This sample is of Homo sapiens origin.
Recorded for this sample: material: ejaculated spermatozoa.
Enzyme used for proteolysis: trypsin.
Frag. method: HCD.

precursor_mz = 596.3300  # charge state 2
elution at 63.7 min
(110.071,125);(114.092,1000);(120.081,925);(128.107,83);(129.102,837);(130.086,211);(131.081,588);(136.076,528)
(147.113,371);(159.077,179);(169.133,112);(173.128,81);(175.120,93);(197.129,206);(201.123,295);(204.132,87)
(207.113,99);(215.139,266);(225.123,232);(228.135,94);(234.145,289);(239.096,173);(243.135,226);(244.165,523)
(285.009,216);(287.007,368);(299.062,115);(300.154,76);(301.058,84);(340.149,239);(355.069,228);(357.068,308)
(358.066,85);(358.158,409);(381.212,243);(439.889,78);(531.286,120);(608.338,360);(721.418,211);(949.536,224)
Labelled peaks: y(1) +K 147.113, y(2) +S 234.145, y(3) +F 381.212, y(6) +GGL 608.338, y(7) +L 721.418, y(9) +DL 949.536, b(2) +[+42.0106]-VT 243.135, b(3) +D 358.158, y(1)-H2O 129.102, y(1)-NH3 130.086, b(2)-H2O 225.123, b(3)-H2O 340.149, a(1) 114.092, a(2) 215.139, LGG internal 228.135, imm. F 120.081
Interpretation: [+42.0106]-VTDLLGGLFSK (fairly confident)
Formula: C55H90N12O17
Theoretical neutral mass: 1190.6547 Da
Share of listed intensity explained: 56%
Bond coverage: 7 of 10
From protein: Mitochondrial import inner membrane translocase subunit TIM44 (TIMM44, O43615)
Protein positions: 283-293
Taxon: Homo sapiens
Neutral mass: 1190.645 Da